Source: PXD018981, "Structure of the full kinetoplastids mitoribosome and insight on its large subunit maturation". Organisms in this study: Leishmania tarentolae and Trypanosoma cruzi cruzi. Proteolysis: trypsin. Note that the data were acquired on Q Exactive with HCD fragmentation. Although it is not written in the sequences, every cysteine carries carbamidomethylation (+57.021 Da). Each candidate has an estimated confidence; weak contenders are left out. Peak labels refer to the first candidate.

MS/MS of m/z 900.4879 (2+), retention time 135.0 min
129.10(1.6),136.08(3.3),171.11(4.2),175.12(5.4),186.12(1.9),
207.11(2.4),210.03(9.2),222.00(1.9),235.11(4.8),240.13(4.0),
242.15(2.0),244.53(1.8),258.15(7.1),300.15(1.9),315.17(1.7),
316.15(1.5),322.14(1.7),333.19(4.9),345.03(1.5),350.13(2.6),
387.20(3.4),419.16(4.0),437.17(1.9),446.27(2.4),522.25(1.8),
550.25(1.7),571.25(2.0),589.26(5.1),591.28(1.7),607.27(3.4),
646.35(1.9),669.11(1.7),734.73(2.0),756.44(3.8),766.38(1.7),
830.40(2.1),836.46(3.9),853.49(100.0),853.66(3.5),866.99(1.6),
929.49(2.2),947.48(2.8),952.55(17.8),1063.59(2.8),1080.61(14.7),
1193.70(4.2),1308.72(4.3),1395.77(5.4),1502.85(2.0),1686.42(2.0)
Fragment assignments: 175.12: y_1, 333.19: y_3, 446.27: y_4, 756.44: y_7, 853.49: y_8, 952.55: y_9, 1080.61: y_10, 1193.70: y_11, 1308.72: y_12, 1395.77: y_13, 171.11: b_2, 258.15: b_3, 607.27: b_6, 947.48: b_9, 836.46: y_8-NH3, 1063.59: y_10-NH3, 646.35: y_12-NH3²⁺, 240.13: b_3-H2O, 387.20: b_4-H2O, 589.26: b_6-H2O, 830.40: b_8-H2O, 929.49: b_9-H2O, 207.11: SF-CO internal, 235.11: SF internal, 242.15: LQ internal, 322.14: SFS internal, 350.13: FSD internal, 437.17: SFSD internal
Interpretation: GLSFSDLQVPPNVLSAR
Estimated confidence: 99%
Could also be: -
PTMs: none
Formula: C80H130N22O25
Calculated monoisotopic mass: 1798.9577 Da
Error: +1.9 ppm
Intensity explained: 81%
Bond coverage: 12 of 16
Source protein: Uncharacterized protein (LtaPh_1708400, A0A640KF08)
Observed mass: 1798.961 Da